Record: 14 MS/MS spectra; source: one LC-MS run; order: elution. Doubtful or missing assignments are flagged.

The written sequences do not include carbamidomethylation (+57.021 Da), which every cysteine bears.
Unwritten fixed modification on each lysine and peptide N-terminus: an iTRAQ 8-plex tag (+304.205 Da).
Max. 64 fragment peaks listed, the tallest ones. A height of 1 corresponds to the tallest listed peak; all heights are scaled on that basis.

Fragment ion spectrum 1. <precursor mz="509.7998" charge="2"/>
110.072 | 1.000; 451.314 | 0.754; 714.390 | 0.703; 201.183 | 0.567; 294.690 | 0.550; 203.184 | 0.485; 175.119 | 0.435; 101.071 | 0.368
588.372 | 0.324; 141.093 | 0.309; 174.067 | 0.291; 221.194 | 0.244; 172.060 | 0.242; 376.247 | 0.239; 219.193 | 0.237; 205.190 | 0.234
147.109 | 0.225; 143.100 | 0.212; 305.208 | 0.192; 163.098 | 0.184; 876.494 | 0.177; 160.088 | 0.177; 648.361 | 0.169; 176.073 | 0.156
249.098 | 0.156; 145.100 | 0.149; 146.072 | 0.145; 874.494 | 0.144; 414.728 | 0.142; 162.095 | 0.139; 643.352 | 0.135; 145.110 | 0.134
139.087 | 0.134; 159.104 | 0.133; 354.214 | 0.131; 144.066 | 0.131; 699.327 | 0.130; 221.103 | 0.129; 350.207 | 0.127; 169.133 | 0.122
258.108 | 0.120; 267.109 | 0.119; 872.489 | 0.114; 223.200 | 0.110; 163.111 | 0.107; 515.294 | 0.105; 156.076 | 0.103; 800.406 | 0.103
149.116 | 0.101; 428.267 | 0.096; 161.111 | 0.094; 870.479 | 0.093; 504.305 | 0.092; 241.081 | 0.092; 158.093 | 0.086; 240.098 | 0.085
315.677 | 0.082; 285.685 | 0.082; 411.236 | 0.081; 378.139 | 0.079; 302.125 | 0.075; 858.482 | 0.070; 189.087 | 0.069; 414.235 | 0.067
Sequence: AQSGPVR 75%; else anything else 25%
Interpreted peaks:
mz,ion
101.071,Imm-Q
158.093,y1-NH3
175.119,y1
354.214,y3-NH3
376.247,b1
411.236,y4-NH3
504.305,b2
515.294,y5
643.352,y6
648.361,b4

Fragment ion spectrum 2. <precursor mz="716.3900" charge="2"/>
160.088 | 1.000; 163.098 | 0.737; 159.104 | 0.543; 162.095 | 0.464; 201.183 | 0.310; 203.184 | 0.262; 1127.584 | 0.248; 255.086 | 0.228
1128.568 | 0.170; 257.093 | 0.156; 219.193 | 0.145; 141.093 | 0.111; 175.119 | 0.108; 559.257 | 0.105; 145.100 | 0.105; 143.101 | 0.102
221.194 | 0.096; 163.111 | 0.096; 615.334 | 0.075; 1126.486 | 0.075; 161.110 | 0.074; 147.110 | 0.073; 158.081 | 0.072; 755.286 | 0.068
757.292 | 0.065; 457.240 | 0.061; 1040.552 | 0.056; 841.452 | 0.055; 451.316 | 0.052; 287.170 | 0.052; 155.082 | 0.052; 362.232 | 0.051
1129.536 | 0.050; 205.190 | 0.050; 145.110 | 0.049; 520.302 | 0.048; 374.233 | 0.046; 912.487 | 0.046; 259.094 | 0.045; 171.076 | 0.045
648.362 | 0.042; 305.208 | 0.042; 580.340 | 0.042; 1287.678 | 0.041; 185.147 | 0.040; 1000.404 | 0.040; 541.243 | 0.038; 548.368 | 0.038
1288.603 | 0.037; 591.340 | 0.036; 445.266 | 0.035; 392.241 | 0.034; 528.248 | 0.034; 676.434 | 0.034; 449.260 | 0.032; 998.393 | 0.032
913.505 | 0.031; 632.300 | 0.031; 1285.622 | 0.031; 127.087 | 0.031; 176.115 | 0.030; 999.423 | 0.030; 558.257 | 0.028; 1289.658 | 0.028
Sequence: SGAAGPTGPIGSR 70%; else anything else 30%
Interpreted peaks:
mz,ion
175.119,y1
392.241,b1
449.260,b2
520.302,b3
591.340,b4
648.362,b5
841.452,y9
912.487,y10
1040.552,y12

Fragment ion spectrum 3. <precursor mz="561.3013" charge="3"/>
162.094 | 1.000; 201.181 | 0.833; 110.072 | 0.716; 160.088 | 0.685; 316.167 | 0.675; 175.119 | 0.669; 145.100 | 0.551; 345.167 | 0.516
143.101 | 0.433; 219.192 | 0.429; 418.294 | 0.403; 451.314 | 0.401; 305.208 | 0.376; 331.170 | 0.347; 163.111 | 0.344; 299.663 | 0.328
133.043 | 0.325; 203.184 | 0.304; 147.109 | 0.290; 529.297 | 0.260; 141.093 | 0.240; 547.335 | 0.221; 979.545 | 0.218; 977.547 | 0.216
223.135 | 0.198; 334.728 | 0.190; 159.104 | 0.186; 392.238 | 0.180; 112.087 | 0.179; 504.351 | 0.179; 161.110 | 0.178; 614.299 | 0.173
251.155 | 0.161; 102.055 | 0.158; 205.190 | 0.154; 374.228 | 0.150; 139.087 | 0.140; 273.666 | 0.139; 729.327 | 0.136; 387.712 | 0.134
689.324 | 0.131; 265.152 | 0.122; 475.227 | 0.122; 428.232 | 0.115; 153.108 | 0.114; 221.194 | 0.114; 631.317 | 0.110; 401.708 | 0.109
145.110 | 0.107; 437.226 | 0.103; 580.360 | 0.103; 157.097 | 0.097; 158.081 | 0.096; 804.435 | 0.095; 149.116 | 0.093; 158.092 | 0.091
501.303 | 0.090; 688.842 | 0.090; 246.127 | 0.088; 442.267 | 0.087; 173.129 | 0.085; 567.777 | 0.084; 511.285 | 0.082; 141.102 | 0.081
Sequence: IETSSLDGENRR via the M+1 peak 65%; else anything else 35%
Interpreted peaks:
mz,ion
102.055,Imm-E
112.087,Imm-R-NH3
158.092,y1-NH3
175.119,y1
223.135,y3^2
316.167,y5^2
418.294,b1
428.232,y3-NH3
547.335,b2
567.777,y10^2
614.299,y5-NH3
631.317,y5
729.327,y6-NH3
804.435,b5-H2O

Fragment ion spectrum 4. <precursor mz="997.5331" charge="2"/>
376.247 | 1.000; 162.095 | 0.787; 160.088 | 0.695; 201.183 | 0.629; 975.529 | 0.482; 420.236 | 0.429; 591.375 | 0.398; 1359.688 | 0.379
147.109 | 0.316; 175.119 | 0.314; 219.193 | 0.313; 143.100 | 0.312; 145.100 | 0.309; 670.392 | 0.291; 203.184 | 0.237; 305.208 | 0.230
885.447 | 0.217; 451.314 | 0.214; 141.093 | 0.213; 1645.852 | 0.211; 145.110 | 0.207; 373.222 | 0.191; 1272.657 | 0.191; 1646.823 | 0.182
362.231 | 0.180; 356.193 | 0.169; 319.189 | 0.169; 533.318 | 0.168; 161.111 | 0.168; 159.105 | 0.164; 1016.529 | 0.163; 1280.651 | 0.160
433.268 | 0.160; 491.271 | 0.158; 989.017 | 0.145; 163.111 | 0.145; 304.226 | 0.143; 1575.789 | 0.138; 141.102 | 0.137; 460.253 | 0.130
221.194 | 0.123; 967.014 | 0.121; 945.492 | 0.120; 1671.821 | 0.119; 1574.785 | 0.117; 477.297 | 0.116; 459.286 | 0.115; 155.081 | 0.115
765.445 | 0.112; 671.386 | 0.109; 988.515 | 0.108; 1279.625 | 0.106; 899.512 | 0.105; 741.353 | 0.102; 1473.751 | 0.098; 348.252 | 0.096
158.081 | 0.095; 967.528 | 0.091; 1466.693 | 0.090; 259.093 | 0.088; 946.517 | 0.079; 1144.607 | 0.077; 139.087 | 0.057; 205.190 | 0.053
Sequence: ATRSGAQASSTPLSPTR via the M+2 peak 90%
Chemical formula: C75[13C]7H142N27[15N]O29 | Monoisotopic mass: 1991.0703 Da | Backbone bonds with an ion: 11 of 16 | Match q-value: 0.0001 | Source protein: Prelamin-A/C (LMNA, P02545) | Residues: 9-25
Interpreted peaks:
mz,ion
175.119,y1
348.252,a1
356.193,y3-NH3
373.222,y3
376.247,b1
459.286,b2-H2O
460.253,y4
477.297,b2
670.392,y6
945.492,y9
1016.529,y10
1144.607,y11
1272.657,y13
1359.688,y14

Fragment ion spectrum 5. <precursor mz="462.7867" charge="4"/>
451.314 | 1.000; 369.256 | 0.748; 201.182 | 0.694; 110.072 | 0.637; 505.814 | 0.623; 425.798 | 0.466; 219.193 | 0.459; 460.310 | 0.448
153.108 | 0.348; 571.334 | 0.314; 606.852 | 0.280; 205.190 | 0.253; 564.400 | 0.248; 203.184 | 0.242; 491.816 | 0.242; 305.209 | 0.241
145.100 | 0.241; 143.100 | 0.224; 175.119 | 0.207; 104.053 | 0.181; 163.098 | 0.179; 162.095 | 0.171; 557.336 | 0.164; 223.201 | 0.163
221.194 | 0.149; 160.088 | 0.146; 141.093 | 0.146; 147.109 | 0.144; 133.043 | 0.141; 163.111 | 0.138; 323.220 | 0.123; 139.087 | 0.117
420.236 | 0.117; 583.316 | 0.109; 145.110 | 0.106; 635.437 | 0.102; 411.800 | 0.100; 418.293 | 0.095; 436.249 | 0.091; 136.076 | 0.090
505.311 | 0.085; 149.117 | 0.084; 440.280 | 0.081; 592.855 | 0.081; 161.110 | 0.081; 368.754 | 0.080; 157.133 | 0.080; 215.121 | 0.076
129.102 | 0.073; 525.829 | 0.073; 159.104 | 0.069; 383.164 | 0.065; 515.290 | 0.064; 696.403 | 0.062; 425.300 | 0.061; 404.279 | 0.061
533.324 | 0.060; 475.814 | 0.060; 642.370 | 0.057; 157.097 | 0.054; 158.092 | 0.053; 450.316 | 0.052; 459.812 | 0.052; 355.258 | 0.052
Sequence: KLCMAALK via the M+1 peak 99%
Chemical formula: C61[13C]21H147N20[15N]3O19S2 | Monoisotopic mass: 1846.1301 Da | Backbone bonds with an ion: 7 of 7 | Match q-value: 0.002
Interpreted peaks:
mz,ion
104.053,Imm-M
133.043,Imm-C(cam)
305.209,whole tag
369.256,b1^2
425.798,b2^2
451.314,y1
505.814,b3^2
564.400,y2
571.334,b4^2
606.852,b5^2
635.437,y3
642.370,b6^2

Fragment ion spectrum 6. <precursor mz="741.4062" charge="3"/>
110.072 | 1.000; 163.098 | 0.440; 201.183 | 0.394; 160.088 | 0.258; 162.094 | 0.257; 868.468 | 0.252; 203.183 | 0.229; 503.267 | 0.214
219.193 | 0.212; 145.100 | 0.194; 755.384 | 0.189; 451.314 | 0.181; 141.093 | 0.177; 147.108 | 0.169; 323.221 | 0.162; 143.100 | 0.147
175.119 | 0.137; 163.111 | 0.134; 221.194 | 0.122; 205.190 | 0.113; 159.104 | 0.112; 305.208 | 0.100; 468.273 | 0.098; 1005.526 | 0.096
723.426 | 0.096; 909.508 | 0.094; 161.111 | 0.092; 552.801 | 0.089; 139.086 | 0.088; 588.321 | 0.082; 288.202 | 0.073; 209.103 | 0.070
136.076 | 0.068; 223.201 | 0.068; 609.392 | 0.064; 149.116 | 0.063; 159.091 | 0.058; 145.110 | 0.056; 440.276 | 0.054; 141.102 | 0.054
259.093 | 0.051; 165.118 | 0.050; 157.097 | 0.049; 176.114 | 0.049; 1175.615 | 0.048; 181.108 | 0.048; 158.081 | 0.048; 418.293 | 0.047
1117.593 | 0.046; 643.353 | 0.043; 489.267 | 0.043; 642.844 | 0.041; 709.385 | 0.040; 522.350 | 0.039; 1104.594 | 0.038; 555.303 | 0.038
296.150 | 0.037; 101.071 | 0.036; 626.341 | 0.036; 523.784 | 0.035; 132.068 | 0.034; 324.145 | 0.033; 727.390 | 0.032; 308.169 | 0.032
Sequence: YSAELHVAHWNSAK via the M+1 peak 99%
Chemical formula: C87[13C]14H153N27[15N]2O27 | Monoisotopic mass: 2220.1901 Da | Backbone bonds with an ion: 13 of 13 | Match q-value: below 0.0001 | Source protein: Carbonic anhydrase 1 (CA1, P00915) | Residues: 115-128
Interpreted peaks:
mz,ion
110.072,Imm-H
136.076,Imm-Y
159.091,Imm-W
308.169,internal HVA
440.276,a1
451.314,y1
468.273,b1
503.267,b6^2
522.350,y2
523.784,y6^2
552.801,b7^2
555.303,b2
588.321,b8^2
609.392,y3
626.341,b3
723.426,y4
727.390,a4
755.384,b4
868.468,b5
909.508,y5
1005.526,b6
1104.594,b7
1117.593,y7
1175.615,b8

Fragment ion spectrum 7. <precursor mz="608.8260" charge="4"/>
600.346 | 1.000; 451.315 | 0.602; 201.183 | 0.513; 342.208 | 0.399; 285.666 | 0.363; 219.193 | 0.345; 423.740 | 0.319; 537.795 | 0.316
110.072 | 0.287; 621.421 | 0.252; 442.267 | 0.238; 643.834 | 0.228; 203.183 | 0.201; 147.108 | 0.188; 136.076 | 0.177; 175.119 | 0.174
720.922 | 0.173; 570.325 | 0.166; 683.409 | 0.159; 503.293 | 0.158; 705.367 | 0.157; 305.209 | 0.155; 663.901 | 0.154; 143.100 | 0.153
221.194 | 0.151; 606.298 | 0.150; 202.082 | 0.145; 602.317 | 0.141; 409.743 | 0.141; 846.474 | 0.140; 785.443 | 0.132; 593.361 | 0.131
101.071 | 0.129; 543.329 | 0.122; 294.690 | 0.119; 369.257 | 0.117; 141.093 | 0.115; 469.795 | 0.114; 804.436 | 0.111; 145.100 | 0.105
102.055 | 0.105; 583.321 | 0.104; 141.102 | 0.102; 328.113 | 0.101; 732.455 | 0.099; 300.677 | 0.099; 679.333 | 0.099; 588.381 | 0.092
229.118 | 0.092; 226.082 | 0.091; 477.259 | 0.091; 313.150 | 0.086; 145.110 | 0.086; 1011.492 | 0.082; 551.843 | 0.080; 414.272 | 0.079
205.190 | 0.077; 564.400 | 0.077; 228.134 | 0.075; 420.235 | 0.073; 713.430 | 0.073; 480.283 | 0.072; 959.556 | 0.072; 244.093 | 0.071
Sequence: HQLYIDETVNSNIPTNLR via the M+1 peak 90%
Chemical formula: C99[13C]7H171N30[15N]O34 | Monoisotopic mass: 2430.2810 Da | Backbone bonds with an ion: 11 of 17 | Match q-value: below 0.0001 | Source protein: Fibrinogen beta chain (FGB, P02675) | Residues: 179-196
Interpreted peaks:
mz,ion
101.071,Imm-Q
102.055,Imm-E
110.072,Imm-H
136.076,Imm-Y
175.119,y1
202.082,internal NS
228.134,internal NI
229.118,internal ID
285.666,b2^2
300.677,y5^2
305.209,whole tag
313.150,internal PTN
342.208,b3^2
414.272,a1
423.740,b4^2
442.267,b1
480.283,b5^2
503.293,y4
537.795,b6^2
570.325,b2
583.321,y5-NH3
600.346,y5
602.317,b7^2
643.834,b8-H2O^2
683.409,b3
713.430,y6
846.474,b4
959.556,b5

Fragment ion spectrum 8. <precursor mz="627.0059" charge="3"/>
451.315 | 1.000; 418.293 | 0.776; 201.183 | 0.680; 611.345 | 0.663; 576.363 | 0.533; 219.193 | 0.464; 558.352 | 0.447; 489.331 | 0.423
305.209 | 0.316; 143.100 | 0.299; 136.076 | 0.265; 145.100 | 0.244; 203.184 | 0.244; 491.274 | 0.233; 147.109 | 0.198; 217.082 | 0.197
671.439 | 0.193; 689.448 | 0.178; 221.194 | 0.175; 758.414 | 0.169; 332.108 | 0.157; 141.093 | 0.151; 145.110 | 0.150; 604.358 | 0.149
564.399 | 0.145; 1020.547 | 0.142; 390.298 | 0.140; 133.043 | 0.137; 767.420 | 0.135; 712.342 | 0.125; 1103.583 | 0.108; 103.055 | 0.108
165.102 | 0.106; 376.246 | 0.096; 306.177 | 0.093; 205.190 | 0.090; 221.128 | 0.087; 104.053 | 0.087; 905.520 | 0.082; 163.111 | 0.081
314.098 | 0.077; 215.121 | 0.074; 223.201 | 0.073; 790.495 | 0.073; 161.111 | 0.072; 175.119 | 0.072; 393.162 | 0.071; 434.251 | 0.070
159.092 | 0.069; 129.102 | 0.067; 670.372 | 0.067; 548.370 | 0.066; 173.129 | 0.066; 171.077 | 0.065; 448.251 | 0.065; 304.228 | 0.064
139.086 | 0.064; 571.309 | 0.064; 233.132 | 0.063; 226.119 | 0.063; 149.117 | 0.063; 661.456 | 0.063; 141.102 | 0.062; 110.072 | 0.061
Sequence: IASITDDTFCK 99%
Chemical formula: C68[13C]14H135N19[15N]2O26S | Monoisotopic mass: 1878.0018 Da | Backbone bonds with an ion: 10 of 10 | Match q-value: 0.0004 | Source protein: Mimecan (OGN, P20774) | Residues: 246-256 | Peptide ends: one end was not made by the enzyme
Interpreted peaks:
mz,ion
133.043,Imm-C(cam)
217.082,internal TD
305.209,whole tag
306.177,y2^2
314.098,internal TDD-H2O
332.108,internal TDD
390.298,a1
418.293,b1
451.315,y1
489.331,b2
548.370,a3
558.352,b3-H2O
576.363,b3
611.345,y2
661.456,a4
671.439,b4-H2O
689.448,b4
758.414,y3
790.495,b5
905.520,b6
1020.547,b7
1103.583,b8-H2O

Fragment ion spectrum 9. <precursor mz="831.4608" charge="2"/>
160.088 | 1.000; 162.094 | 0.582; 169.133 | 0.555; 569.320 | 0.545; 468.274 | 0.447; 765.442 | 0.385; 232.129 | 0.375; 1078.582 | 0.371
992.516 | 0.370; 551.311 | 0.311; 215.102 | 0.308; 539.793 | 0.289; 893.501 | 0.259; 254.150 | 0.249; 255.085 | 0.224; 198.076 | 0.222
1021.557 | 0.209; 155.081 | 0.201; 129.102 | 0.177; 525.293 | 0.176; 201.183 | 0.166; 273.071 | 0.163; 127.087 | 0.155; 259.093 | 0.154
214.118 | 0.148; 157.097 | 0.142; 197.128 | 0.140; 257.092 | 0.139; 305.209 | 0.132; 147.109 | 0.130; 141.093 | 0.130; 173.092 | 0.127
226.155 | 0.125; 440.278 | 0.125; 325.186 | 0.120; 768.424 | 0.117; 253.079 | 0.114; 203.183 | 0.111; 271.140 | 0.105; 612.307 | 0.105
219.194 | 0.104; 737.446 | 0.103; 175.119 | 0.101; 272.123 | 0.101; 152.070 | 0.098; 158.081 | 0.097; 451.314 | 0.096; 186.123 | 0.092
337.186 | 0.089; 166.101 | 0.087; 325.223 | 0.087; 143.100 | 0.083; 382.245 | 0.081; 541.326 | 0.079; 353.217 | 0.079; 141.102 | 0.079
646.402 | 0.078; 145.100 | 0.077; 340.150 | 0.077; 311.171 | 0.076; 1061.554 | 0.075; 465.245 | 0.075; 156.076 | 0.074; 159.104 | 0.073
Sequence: YTPVQQGPVGVNV 99%
Chemical formula: C68[13C]7H120N19[15N]O22 | Monoisotopic mass: 1660.9091 Da | Backbone bonds with an ion: 7 of 12 | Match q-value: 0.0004 | Source protein: Filamin-A (FLNA, P21333) | Residues: 937-949 | Peptide ends: one end was not made by the enzyme
Interpreted peaks:
mz,ion
214.118,y2-H2O
215.102,y2-NH3
232.129,y2
254.150,internal GPV
271.140,internal GVN
305.209,whole tag
311.171,internal GPVG
325.186,internal PVQ
353.217,internal PVGV
440.278,a1
468.274,b1
541.326,a2
551.311,b2-H2O
569.320,b2
737.446,a4
765.442,b4
893.501,b5
1021.557,b6
1061.554,b7-NH3
1078.582,b7

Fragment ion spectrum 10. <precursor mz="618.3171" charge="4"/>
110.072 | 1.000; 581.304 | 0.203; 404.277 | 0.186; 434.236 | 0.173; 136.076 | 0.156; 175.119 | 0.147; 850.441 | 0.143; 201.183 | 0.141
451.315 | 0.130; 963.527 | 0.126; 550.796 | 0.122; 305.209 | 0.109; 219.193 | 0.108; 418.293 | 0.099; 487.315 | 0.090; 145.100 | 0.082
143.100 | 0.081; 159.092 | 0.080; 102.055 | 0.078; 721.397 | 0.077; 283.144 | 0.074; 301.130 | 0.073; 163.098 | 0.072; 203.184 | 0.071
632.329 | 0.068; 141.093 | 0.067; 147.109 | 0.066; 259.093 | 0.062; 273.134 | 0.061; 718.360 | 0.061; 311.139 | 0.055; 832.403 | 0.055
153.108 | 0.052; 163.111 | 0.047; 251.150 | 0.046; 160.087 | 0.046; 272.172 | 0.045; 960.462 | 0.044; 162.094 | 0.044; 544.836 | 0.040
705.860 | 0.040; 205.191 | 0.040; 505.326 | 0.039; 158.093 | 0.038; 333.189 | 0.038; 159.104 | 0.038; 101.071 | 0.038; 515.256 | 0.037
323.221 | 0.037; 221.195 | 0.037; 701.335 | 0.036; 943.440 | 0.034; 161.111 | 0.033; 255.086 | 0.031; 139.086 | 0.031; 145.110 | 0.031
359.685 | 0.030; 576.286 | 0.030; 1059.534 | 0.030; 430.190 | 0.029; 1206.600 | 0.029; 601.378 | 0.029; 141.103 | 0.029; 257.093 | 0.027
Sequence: VTSEELHYFVQNHFTSAR via the M+1 peak 99%
Chemical formula: C104[13C]7H165N30[15N]O33 | Monoisotopic mass: 2468.2391 Da | Backbone bonds with an ion: 15 of 17 | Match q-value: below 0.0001 | Source protein: Cytochrome b-c1 complex subunit 2, mitochondrial (UQCRC2, P22695) | Residues: 200-217
Interpreted peaks:
mz,ion
101.071,Imm-Q
102.055,Imm-E
110.072,Imm-H
136.076,Imm-Y
158.093,y1-NH3
175.119,y1
251.150,internal LH
259.093,internal EE
273.134,internal HY-CO
283.144,internal YF-CO
301.130,internal HY
305.209,whole tag
311.139,internal YF
333.189,y3
359.685,y6^2
404.277,b1
434.236,y4
487.315,b2-H2O
505.326,b2
550.796,b7^2
581.304,y5
632.329,b8^2
701.335,y6-NH3
705.860,b9^2
718.360,y6
721.397,b4
832.403,y7
850.441,b5
943.440,y8-NH3
960.462,y8
963.527,b6
1059.534,y9
1206.600,y10

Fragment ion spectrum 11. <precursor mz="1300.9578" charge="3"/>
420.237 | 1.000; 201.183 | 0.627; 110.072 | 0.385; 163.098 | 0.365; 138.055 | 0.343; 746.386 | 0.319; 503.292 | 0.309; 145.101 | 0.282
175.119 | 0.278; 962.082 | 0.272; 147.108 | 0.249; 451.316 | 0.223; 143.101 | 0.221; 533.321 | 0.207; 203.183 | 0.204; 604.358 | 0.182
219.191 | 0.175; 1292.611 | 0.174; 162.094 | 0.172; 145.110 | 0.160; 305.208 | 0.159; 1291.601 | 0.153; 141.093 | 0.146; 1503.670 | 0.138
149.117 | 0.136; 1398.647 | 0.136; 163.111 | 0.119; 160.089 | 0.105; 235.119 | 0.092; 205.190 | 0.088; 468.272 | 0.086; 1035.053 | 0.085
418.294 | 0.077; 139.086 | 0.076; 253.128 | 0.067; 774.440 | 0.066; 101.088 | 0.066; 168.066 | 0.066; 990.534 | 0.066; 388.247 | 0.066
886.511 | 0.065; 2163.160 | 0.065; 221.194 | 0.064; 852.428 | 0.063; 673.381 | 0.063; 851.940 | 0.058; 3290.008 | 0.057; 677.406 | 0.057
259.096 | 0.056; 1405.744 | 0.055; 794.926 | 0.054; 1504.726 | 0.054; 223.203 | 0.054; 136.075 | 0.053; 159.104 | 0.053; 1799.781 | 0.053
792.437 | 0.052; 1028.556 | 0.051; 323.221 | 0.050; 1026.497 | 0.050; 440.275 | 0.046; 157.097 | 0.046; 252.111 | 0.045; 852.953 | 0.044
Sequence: DIASTPHELYRN(+0.98)DYATMLPDSTEIDQDTINR via the M+1 peak 85%; else anything else 15%
Chemical formula: C159[13C]7H259N44[15N]O61S | Monoisotopic mass: 3898.8474 Da | Backbone bonds with an ion: 11 of 30 | Source protein: Collagen alpha-2(VI) chain (COL6A2, P12110) | Residues: 203-233
Interpreted peaks:
mz,ion
110.072,Imm-H
136.075,Imm-Y
175.119,y1
420.237,b1
503.292,y4
533.321,b2
604.358,b3
673.381,b4-H2O
746.386,y6
792.437,b5
851.940,b12^2
1026.497,b15^2
1291.601,y11
1292.611,y11+i
1503.670,y13

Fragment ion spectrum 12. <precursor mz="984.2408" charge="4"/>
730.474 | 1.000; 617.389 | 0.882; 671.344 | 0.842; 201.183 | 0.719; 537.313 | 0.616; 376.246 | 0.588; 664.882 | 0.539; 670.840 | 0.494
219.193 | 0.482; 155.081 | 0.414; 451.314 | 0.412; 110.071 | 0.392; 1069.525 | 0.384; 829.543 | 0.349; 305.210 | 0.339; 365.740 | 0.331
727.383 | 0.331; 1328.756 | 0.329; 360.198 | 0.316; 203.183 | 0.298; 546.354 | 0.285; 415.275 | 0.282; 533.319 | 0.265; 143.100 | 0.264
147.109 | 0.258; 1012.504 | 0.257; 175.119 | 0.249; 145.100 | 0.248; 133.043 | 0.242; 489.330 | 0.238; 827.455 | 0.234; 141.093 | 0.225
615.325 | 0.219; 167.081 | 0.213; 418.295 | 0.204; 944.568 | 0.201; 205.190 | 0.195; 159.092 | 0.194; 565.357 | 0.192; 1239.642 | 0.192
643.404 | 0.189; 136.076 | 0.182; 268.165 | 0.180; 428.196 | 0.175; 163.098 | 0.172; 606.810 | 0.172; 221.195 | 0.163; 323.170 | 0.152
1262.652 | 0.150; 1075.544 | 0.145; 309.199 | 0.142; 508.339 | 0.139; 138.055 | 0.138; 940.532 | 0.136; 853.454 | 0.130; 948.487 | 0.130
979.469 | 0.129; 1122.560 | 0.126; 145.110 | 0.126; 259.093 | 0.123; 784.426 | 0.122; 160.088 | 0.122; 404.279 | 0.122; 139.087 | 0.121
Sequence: ALGALVDSCAPGLCPDWESWDPQKPVDNAR via the M+1 peak 90%
Chemical formula: C158[13C]14H266N46[15N]2O53S2 | Monoisotopic mass: 3931.9447 Da | Backbone bonds with an ion: 12 of 29 | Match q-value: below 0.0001 | Source protein: Filamin-B (FLNB, O75369) | Residues: 170-199
Interpreted peaks:
mz,ion
133.043,Imm-C(cam)
159.092,Imm-W
175.119,y1
268.165,internal PGL
305.210,whole tag
360.198,y3
376.246,b1
428.196,internal PGLC
489.330,b2
546.354,b3
617.389,b4
664.882,y9^2
671.344,y6
730.474,b5
829.543,b6
944.568,b7
1122.560,y16^2
1328.756,y9

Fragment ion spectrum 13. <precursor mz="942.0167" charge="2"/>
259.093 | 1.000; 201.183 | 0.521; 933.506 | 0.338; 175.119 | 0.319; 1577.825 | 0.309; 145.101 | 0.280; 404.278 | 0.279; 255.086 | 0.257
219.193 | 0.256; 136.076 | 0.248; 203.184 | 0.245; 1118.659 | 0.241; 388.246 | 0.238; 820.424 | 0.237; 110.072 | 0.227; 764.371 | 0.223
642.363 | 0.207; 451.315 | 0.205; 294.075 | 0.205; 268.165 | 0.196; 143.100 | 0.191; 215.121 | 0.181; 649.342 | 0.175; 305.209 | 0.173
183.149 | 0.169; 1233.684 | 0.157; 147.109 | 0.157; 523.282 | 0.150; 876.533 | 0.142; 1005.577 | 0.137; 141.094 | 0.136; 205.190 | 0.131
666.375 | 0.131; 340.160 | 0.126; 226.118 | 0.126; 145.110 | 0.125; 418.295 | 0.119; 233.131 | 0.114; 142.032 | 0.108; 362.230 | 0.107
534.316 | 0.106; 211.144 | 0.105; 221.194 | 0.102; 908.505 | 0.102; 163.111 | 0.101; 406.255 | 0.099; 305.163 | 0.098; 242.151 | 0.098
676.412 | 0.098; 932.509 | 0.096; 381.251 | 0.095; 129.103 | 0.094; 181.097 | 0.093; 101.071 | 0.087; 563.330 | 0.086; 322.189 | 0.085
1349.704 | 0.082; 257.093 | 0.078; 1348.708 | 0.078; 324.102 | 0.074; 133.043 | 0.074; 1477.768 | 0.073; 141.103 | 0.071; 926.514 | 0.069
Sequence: TQDDIETVLQLFR via the M+1 peak 99%
Chemical formula: C76[13C]7H136N21[15N]O27 | Monoisotopic mass: 1881.0150 Da | Backbone bonds with an ion: 11 of 12 | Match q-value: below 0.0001 | Source protein: KN motif and ankyrin repeat domain-containing protein 2 (KANK2, Q63ZY3) | Residues: 715-727
Interpreted peaks:
mz,ion
101.071,Imm-Q
175.119,y1
305.163,y2-NH3
322.189,y2
388.246,y6^2
406.255,b1
534.316,b2
563.330,y4
649.342,b3
676.412,y5
764.371,b4
876.533,y7
932.509,p-H2O^2
1005.577,y8
1118.659,y9
1233.684,y10
1348.708,y11
1349.704,y11+i

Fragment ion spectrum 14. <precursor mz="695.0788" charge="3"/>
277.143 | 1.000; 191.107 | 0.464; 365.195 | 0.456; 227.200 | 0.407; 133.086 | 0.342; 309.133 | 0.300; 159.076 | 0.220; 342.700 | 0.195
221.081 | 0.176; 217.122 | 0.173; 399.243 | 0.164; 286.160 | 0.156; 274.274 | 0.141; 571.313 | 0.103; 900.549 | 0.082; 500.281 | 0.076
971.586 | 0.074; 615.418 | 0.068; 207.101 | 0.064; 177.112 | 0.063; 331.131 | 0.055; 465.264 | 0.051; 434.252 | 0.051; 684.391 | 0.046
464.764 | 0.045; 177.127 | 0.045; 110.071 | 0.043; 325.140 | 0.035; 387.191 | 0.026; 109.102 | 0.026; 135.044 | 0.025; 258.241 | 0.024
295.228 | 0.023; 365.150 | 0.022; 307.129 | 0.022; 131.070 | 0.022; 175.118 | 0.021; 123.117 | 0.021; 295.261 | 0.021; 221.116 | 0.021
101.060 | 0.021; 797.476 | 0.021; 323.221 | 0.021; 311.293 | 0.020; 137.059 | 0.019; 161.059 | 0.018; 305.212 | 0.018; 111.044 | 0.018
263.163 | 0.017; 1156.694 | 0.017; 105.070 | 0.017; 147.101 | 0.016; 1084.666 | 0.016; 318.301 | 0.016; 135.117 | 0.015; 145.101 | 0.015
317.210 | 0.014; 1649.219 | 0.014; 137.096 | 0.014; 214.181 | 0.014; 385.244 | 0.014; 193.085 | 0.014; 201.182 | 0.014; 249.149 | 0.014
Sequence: EHLLMALAGIDTLLIR 99%
Chemical formula: C87[13C]7H163N24[15N]O25S | Monoisotopic mass: 2082.2178 Da | Backbone bonds with an ion: 10 of 15 | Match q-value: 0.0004 | Source protein: Basement membrane-specific heparan sulfate proteoglycan core protein (HSPG2, P98160) | Residues: 1075-1090
Interpreted peaks:
mz,ion
110.071,Imm-H
175.118,y1
286.160,b2^2
305.212,whole tag
342.700,b3^2
399.243,b4^2
434.252,b1
464.764,b5^2
465.264,b5^2+i
500.281,b6^2
571.313,b2
615.418,y5
684.391,b3
797.476,b4
900.549,y8
971.586,y9
1084.666,y10

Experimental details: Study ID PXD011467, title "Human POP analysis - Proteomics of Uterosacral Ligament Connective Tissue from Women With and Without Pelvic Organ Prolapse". The sample originates from Homo sapiens. The study looks for proteins that differ in uterosacral ligament connective tissue between women with pelvic organ prolapse and control women. Tissue from four prolapse patients and four controls was labelled with iTRAQ, and the labelled samples were pooled and analysed together; candidates were checked by western blot. The sample: material: uterosacral ligament connective tissue. Peptides were produced with trypsin as the protease. The experiment used Q Exactive as its mass spectrometer.